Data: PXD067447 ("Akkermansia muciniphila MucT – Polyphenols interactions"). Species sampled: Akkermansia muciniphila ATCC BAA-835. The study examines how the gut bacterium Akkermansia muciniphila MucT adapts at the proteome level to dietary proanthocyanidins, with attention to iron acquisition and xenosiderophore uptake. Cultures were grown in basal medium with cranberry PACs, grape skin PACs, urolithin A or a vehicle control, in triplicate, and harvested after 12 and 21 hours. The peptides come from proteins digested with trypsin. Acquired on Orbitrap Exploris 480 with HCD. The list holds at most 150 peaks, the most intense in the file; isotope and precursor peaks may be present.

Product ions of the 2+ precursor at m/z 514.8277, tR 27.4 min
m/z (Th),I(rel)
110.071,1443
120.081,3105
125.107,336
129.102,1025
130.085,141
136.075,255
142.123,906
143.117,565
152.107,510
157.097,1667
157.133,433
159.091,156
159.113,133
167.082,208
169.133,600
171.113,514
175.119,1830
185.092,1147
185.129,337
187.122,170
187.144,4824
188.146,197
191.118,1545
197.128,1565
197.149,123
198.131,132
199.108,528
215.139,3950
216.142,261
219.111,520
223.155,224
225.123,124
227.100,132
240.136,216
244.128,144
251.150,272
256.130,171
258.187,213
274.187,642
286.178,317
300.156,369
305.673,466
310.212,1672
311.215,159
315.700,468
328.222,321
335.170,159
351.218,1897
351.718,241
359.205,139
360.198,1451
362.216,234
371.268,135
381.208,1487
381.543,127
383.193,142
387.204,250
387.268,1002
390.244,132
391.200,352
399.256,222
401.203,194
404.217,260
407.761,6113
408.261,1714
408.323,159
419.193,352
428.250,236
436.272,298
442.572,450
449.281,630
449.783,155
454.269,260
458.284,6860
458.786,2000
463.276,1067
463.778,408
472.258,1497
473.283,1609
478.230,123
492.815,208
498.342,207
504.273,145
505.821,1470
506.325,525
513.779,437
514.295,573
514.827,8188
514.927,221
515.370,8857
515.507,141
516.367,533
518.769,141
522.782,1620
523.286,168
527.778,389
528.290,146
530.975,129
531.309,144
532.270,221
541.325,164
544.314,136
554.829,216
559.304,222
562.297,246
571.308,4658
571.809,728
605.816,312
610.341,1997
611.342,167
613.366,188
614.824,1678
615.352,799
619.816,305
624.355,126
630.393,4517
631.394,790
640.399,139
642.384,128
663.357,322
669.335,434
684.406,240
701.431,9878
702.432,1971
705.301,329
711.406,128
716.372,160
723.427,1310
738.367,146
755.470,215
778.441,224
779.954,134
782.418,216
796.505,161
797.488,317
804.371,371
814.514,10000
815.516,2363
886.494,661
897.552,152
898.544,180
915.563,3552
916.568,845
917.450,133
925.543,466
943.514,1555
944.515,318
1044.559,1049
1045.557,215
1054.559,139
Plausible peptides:
#1 LTLADKLVR (prob. 99%)
Mods: none | Molecular formula: C46H85N13O13 | Calculated mass: 1027.6390 Da | Precursor error: +1.8 ppm | Share of listed intensity explained: 58% | Protein: Pyruvate flavodoxin/ferredoxin oxidoreductase domain protein (Amuc_0799, B2UQ98) | Location: 964-972 | Organism: Akkermansia muciniphila | Residues the ladder does not order: none
Peak annotations:
157.133	int LA-CO
175.119	y1
185.129	int LA
187.144	a2
188.146	a2 13C
197.128	b2-H2O
198.131	b2-H2O 13C
215.139	b2
216.142	b2 13C
244.128	int DK
258.187	y4^2
274.187	y2
286.178	int TLA
300.156	int LAD
310.212	b3-H2O
311.215	b3-H2O 13C
315.700	y5^2
328.222	b3
351.218	y6^2
351.718	y6^2 13C
371.268	a4
387.268	y3
399.256	b4
401.203	int TLAD
407.761	y7^2
408.261	y7^2 13C
428.250	int LADK
449.281	y8-H2O^2
449.783	y8-H2O^2 13C
458.284	y8^2
458.786	y8^2 13C
498.342	y4-NH3
505.821	p-H2O^2
506.325	p-H2O^2 13C
514.827	p^2
613.366	y5-NH3
630.393	y5
631.394	y5 13C
642.384	b6
684.406	y6-NH3
701.431	y6
702.432	y6 13C
755.470	b7
796.505	y7-H2O
797.488	y7-NH3
814.514	y7
815.516	y7 13C
897.552	y8-H2O
915.563	y8
916.568	y8 13C